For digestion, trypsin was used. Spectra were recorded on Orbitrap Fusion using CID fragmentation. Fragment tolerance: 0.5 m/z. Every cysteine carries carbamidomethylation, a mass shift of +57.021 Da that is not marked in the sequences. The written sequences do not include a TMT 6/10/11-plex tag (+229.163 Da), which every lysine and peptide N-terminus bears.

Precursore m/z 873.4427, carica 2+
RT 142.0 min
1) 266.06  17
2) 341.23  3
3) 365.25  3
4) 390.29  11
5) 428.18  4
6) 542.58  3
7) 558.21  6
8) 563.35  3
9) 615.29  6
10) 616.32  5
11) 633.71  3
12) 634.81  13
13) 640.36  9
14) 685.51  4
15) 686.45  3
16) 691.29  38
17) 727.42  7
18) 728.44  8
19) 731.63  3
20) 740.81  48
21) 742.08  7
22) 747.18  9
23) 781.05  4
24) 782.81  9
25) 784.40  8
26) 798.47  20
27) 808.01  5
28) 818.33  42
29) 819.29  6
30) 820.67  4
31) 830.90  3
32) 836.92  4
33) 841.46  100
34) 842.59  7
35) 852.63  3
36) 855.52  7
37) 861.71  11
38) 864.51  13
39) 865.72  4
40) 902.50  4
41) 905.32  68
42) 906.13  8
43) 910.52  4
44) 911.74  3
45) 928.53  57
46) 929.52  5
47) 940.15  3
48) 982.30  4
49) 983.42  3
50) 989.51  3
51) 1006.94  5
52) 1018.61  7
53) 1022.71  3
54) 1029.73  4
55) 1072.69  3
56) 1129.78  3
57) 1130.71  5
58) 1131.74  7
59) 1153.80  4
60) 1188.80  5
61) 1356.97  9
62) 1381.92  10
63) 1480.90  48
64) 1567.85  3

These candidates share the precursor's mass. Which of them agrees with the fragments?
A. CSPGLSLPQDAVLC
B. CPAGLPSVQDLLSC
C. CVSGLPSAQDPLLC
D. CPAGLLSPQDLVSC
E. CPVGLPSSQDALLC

D, which is CPAGLLSPQDLVSC. How many b and y ions does each candidate match? 3 for A, 11 for B, 5 for C, 18 for D and 4 for E.

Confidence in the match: 0.99
Peak annotations: 266.06 -> y(2) | 365.25 -> y(3) | 390.29 -> b(1) | 558.21 -> b(3) | 615.29 -> b(4) | 728.44 -> b(5) | 818.33 -> y(7) | 819.29 -> y(7) M+1 | 841.46 -> b(6) | 842.59 -> b(6) M+1 | 864.51 -> p-18^2+ | 905.32 -> y(8) | 906.13 -> y(8) M+1 | 910.52 -> b(7)-18 | 928.53 -> b(7) | 929.52 -> b(7) M+1 | 1018.61 -> y(9) | 1131.74 -> y(10) | 1153.80 -> b(9) | 1188.80 -> y(11) | 1356.97 -> y(13) | 1381.92 -> b(11) | 1480.90 -> b(12) | 1567.85 -> b(13)